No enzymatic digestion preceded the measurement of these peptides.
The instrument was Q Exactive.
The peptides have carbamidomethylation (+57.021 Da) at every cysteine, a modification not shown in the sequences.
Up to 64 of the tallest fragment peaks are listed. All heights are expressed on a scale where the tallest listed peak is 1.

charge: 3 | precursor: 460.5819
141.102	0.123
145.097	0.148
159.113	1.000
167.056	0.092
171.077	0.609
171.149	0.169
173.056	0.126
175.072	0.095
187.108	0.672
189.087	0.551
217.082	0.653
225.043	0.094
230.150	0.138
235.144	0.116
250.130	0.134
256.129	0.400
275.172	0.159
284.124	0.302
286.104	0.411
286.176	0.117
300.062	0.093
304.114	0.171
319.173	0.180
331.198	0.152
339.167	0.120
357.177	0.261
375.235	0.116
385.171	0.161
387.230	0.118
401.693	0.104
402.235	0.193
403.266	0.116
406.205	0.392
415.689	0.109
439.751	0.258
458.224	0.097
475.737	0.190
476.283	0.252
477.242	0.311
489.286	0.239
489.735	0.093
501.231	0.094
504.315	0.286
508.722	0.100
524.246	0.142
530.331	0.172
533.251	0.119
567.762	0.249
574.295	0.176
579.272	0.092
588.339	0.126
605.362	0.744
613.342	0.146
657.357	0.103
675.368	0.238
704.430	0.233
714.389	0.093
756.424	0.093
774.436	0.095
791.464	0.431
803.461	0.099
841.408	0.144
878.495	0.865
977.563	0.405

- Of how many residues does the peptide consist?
  It has 14 residues.

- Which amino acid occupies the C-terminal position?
  Glycine, written G.

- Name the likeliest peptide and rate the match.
  1) TDSVVSSVTTKAKG [very likely, 90%]

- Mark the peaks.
  175.072,int. SS
187.108,y2-NH3
189.087,a2
217.082,b2
230.150,int. TK
275.172,y3
286.104,b3-H2O
286.176,int. SVV
304.114,b3
331.198,int. TTK
385.171,b4-H2O
387.230,y8-H2O++
402.235,int. TTKA
403.266,y4
439.751,y9++
489.286,y10++
504.315,y5
588.339,y6-NH3
605.362,y6
704.430,y7
774.436,y8-NH3
791.464,y8
878.495,y9
977.563,y10

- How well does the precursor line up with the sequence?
  With a calculated m/z of 460.5841, the error comes to -4.7 ppm.

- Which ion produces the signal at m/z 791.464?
  m/z 791.464 represents y8, namely the last 8 residues (SVTTKAKG), charge 1+.